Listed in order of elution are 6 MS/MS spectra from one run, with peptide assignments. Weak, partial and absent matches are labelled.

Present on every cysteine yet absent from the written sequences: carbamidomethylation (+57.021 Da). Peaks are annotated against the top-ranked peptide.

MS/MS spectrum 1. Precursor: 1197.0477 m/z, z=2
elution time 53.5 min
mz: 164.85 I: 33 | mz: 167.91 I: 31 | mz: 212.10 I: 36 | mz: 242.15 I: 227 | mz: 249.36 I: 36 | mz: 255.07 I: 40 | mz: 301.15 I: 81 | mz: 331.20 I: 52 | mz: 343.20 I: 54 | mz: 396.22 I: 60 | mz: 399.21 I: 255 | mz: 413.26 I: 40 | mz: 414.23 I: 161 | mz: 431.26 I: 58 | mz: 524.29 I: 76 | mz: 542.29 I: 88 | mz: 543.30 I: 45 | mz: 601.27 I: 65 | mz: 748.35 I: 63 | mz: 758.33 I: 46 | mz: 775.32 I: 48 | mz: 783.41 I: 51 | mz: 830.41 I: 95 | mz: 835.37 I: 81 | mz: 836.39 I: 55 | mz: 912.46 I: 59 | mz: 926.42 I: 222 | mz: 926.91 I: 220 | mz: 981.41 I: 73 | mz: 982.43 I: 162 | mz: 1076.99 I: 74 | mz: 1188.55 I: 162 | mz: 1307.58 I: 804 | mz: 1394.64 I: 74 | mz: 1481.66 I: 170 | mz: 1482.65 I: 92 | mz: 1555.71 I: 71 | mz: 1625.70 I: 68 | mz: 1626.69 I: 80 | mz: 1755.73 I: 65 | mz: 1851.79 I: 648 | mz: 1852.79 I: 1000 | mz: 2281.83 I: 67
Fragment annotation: 399.21 -> y3, 601.27 -> y5, 748.35 -> y6, 835.37 -> y7, 982.43 -> y8, 1307.58 -> y11, 1394.64 -> y12, 1481.66 -> y13, 1625.70 -> y15, 1851.79 -> y17, 926.42 -> y17++, 242.15 -> b2, 343.20 -> b3, 414.23 -> b4, 542.29 -> b5, 981.41 -> y18-H2O++, 396.22 -> b4-H2O, 524.29 -> b5-H2O, 1188.55 -> parent-NH3++, 301.15 -> internal QTA, 1626.69 -> y15 M+1, 1852.79 -> y17 M+1
Leading candidate: LQTAQPEGSSSPPMFSFSDHSR
Probability correct: 99%
Modifications: none
Molecular formula: C102H153N29O36S
Calculated monoisotopic mass: 2392.0754 Da
Bonds covered: 13 of 21
From protein: Structure-specific endonuclease subunit SLX4 (SLX4, Q8IY92)
Residues the ladder does not order: L1-Q2, P6-E7, G8-S9, P12-M14, S18-D19, H20-R22

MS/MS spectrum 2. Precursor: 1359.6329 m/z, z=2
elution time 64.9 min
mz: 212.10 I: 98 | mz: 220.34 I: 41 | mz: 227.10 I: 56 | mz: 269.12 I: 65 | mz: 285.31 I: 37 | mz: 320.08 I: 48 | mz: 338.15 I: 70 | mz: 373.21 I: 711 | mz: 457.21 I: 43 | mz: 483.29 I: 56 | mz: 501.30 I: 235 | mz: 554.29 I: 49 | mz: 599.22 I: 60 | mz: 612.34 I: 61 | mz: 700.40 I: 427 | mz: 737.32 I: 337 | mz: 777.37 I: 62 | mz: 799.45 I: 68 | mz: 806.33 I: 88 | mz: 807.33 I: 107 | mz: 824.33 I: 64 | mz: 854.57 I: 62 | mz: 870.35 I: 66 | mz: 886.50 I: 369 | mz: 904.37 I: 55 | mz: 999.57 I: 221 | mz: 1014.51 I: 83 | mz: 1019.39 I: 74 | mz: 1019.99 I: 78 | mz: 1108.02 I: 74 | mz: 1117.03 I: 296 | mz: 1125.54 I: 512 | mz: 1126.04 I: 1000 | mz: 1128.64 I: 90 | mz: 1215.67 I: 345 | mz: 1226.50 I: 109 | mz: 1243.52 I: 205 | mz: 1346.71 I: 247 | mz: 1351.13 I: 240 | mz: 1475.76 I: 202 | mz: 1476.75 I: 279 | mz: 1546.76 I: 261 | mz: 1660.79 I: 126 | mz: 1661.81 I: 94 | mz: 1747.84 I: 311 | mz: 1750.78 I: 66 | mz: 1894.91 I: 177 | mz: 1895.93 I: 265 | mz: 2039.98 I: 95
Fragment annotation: 373.21 -> y3, 501.30 -> y4, 700.40 -> y6, 799.45 -> y7, 886.50 -> y8, 999.57 -> y9, 1128.64 -> y10, 1215.67 -> y11, 1346.71 -> y12, 1475.76 -> y13, 1546.76 -> y14, 1747.84 -> y16, 1894.91 -> y17, 1019.99 -> y19++, 1125.54 -> y21++, 737.32 -> b7, 824.33 -> b8, 1243.52 -> b12, 483.29 -> y4-H2O, 612.34 -> y5-NH3, 1117.03 -> y21-NH3++, 806.33 -> b8-H2O, 807.33 -> b8-NH3, 1226.50 -> b12-NH3, 1351.13 -> parent-NH3++, 212.10 -> internal PN, 227.10 -> internal PE, 269.12 -> internal PNG, 1126.04 -> y21++ M+1, 1476.75 -> y13 M+1, 1895.93 -> y17 M+1
Leading candidate: (-17.03)-QLEDPNGSFSNAEMSELSVAQKPEK
Probability correct: 99%
Modifications: cyclisation to pyroglutamate on the N-terminus
Molecular formula: C115H180N30O44S
Calculated monoisotopic mass: 2717.2490 Da
Bonds covered: 16 of 24
From protein: Zinc finger CCCH domain-containing protein 14 (ZC3H14, Q6PJT7)
Residues the ladder does not order: Q1-D4, P5-N6, S10-N11, A20-Q21, P23-K25

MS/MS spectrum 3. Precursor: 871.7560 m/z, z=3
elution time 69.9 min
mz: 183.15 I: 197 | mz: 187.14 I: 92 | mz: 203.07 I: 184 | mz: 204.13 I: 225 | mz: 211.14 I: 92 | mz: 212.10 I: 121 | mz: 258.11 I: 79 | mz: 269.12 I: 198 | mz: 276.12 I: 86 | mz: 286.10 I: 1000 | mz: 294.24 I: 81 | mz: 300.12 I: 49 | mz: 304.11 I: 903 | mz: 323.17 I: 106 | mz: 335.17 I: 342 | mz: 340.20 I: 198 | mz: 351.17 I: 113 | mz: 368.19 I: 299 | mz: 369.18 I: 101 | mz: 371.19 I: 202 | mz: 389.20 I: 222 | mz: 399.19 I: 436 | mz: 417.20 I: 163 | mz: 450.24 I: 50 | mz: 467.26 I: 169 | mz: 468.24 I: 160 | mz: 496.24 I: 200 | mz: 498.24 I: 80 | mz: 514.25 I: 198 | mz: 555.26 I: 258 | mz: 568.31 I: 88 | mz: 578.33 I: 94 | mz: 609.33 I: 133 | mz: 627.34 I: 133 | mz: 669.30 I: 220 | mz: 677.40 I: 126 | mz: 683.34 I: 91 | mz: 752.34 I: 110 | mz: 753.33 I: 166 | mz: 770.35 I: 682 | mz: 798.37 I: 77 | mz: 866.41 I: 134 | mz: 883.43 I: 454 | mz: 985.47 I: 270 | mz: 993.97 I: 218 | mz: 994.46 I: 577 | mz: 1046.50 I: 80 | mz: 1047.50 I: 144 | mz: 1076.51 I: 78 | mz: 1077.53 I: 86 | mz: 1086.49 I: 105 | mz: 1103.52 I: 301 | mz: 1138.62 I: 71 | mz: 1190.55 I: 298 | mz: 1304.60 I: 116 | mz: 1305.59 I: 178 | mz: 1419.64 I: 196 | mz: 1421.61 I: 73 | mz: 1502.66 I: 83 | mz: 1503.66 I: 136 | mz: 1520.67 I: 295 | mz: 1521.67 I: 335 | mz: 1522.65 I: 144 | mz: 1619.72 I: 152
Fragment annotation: 204.13 -> y2, 335.17 -> y3, 498.24 -> y4, 555.26 -> y5, 669.30 -> y6, 770.35 -> y7, 883.43 -> y8, 1046.50 -> y9, 1103.52 -> y10, 1190.55 -> y11, 1304.60 -> y12, 1520.67 -> y14, 993.97 -> y19++, 203.07 -> b2, 304.11 -> b3, 417.20 -> b4, 514.25 -> b5, 627.34 -> b6, 752.34 -> y7-H2O, 753.33 -> y7-NH3, 866.41 -> y8-NH3, 1086.49 -> y10-NH3, 1502.66 -> y14-H2O, 286.10 -> b3-H2O, 399.19 -> b4-H2O, 496.24 -> b5-H2O, 609.33 -> b6-H2O, 276.12 -> a3, 389.20 -> a4, 183.15 -> internal IP-CO, 211.14 -> internal IP, 212.10 -> internal PN, 269.12 -> internal PNG, 368.19 -> internal PNGV, 467.26 -> internal PNGVV, 568.31 -> internal PNGVVT, 578.33 -> internal PIPNGV, 1503.66 -> y14-H2O M+1, 1521.67 -> y14 M+1
Leading candidate: SDTIPIPNGVVTN(+0.98)NSGYITNGYMGK
Probability correct: 65%
Next best: SDTIPIPNGVVTNN(+0.98)SGYITNGYMGK 30%; SDTIPIPN(+0.98)GVVTNNSGYITNGYMGK 5%
The doubt is over which residue is modified.
From protein: FMR1-interacting protein NUFIP2 (NUFIP2, Q7Z417)

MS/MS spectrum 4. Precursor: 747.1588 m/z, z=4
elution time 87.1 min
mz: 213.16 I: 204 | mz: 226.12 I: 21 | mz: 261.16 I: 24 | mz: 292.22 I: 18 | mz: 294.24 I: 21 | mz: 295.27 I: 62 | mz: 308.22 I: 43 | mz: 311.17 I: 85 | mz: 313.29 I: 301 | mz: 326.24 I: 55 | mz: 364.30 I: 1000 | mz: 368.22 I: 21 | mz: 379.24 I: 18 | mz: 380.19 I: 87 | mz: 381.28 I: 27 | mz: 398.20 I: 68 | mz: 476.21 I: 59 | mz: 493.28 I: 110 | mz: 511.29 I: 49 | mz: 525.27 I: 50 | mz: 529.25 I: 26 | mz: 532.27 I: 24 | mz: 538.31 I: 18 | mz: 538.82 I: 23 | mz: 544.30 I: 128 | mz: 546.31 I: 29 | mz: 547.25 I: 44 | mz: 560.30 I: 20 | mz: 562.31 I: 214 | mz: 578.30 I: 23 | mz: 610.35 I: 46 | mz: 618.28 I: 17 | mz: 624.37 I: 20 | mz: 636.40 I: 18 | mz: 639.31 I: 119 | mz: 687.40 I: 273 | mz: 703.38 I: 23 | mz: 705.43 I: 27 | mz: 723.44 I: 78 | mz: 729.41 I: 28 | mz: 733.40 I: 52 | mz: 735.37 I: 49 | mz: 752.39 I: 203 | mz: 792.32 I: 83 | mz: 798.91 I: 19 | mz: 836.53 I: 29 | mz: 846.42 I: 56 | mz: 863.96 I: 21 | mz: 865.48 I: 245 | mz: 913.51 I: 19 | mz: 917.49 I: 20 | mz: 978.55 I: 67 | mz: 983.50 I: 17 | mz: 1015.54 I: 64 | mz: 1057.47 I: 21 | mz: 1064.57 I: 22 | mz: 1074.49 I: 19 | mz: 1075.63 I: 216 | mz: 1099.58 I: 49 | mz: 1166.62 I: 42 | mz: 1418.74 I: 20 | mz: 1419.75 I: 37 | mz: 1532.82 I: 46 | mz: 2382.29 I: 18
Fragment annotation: 261.16 -> y2, 525.27 -> y4, 639.31 -> y5, 752.39 -> y6, 865.48 -> y7, 978.55 -> y8, 1075.63 -> y9, 538.31 -> y9++, 1418.74 -> y12, 213.16 -> b2, 326.24 -> b3, 723.44 -> b7, 836.53 -> b8, 735.37 -> y6-NH3, 705.43 -> b7-H2O, 311.17 -> internal PVN, 398.20 -> internal PVNS, 476.21 -> internal PTYN, 511.29 -> internal PVNSI, 547.25 -> internal PTYNA, 538.82 -> y9++ M+1, 1419.75 -> y12 M+1
Leading candidate: VLIPVNSIPTYNAALDNNPLLLNTYNK with an M+1 precursor
Probability correct: 85%
Modifications: none
Molecular formula: C136H218N34O41
Calculated monoisotopic mass: 2983.6019 Da
Bonds covered: 12 of 26
From protein: Zinc fingers and homeoboxes protein 1 (ZHX1, Q9UKY1)
Residues the ladder does not order: V1-L2, P4-S7, P9-L15, D16-N18, T24-Y25, N26-K27

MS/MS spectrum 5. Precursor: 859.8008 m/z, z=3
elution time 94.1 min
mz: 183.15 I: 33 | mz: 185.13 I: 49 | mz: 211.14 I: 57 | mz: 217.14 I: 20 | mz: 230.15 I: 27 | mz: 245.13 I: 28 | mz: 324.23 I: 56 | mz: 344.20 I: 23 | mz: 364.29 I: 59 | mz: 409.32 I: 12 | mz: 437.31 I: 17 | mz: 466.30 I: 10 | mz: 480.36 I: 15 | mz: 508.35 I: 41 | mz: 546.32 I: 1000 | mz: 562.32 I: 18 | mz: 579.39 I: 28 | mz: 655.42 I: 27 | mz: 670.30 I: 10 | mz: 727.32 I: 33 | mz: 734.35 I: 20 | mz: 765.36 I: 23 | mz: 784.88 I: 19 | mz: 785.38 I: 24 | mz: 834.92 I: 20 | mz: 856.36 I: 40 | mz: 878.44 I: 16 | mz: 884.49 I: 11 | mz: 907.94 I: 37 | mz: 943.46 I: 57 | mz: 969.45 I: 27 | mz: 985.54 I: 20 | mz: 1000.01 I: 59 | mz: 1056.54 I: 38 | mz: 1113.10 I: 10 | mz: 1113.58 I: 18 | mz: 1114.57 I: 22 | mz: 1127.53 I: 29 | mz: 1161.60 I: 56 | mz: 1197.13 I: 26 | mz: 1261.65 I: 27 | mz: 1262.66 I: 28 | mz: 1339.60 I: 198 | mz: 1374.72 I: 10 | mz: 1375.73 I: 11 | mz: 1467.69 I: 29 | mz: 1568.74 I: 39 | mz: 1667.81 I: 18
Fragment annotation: 727.32 -> y6, 856.36 -> y7, 969.45 -> y8, 1127.53 -> y10, 1339.60 -> y12, 670.30 -> y12++, 1467.69 -> y13, 734.35 -> y13++, 1568.74 -> y14, 784.88 -> y14++, 1667.81 -> y15, 907.94 -> y16++, 943.46 -> y17++, 1000.01 -> y18++, 1056.54 -> y19++, 1113.10 -> y20++, 1161.60 -> y21++, 1197.13 -> y22++, 185.13 -> b2, 466.30 -> b5, 579.39 -> b6, 324.23 -> internal PLL, 437.31 -> internal PLLL, 508.35 -> internal PLLLA, 655.42 -> internal PLLLAF
Leading candidate: ALAPLLLAFVTKPN(+0.98)SALESCSFAR
Probability correct: 99%
Modifications: deamidation on N14
Molecular formula: C117H189N29O34S
Calculated monoisotopic mass: 2576.3672 Da
Bonds covered: 15 of 23
From protein: Ran GTPase-activating protein 1 (RANGAP1, P46060)
Residues the ladder does not order: A1-L2, P13-N14, S15-A16, S19-R24

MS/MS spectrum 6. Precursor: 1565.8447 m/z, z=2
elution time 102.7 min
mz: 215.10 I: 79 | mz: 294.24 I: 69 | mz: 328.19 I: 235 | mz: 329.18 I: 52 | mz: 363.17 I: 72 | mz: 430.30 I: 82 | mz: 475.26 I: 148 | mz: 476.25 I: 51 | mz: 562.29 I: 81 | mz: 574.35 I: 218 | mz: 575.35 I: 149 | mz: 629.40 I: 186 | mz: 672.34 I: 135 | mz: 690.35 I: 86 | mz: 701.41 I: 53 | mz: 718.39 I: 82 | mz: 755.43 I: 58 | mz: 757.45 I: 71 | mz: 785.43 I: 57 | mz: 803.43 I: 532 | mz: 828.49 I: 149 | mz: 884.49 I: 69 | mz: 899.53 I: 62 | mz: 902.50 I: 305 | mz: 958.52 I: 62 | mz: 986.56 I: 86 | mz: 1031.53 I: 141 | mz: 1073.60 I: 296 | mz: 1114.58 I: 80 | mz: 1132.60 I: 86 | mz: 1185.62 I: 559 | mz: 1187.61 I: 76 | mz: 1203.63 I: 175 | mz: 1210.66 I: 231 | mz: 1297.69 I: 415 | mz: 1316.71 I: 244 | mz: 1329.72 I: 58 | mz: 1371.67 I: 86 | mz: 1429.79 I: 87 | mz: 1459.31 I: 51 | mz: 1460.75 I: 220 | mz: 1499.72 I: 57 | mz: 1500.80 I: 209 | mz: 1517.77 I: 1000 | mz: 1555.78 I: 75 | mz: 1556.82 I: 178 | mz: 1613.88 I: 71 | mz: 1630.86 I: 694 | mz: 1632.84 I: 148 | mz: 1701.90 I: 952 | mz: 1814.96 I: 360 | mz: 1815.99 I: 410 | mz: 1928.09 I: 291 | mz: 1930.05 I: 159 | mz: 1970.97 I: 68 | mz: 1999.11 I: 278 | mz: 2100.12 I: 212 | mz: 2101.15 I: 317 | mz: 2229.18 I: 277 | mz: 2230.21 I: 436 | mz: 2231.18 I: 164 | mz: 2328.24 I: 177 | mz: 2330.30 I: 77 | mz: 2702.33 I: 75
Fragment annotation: 430.30 -> y4, 629.40 -> y6, 757.45 -> y7, 828.49 -> y8, 899.53 -> y9, 986.56 -> y10, 1073.60 -> y11, 1210.66 -> y12, 1297.69 -> y13, 1460.75 -> y14, 1517.77 -> y15, 1630.86 -> y16, 1701.90 -> y17, 1814.96 -> y18, 1928.09 -> y19, 1999.11 -> y20, 2100.12 -> y21, 2229.18 -> y22, 2328.24 -> y23, 215.10 -> b2, 328.19 -> b3, 475.26 -> b4, 562.29 -> b5, 690.35 -> b6, 803.43 -> b7, 902.50 -> b8, 1031.53 -> b9, 1132.60 -> b10, 1203.63 -> b11, 1316.71 -> b12, 1429.79 -> b13, 1500.80 -> b14, 1187.61 -> b23++, 672.34 -> b6-H2O, 785.43 -> b7-H2O, 884.49 -> b8-H2O, 1114.58 -> b10-H2O, 1185.62 -> b11-H2O, 1815.99 -> b17-H2O, 1556.82 -> parent-H2O++, 329.18 -> internal SQL, 363.17 -> internal FSQ, 476.25 -> internal LFSQ
Leading candidate: DVLFSQLVETALLALGYSHSSAAQAQGIIK
Probability correct: 99%
Modifications: none
Molecular formula: C141H228N36O44
Calculated monoisotopic mass: 3129.6710 Da
Bonds covered: 24 of 29
From protein: DNA-binding protein SATB2 (SATB2, Q9UPW6)
Residues the ladder does not order: D1-V2, A25-Q26, G27-K30

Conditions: The sample derives from Homo sapiens. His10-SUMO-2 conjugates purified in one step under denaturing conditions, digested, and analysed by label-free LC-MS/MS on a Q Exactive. The sample: strain: U2OS; treatment: hydroxyurea; time: 2 h; extract: His10-SUMO-2 conjugate purification (denaturing). The digestion used trypsin. The spectra were recorded with HCD fragmentation.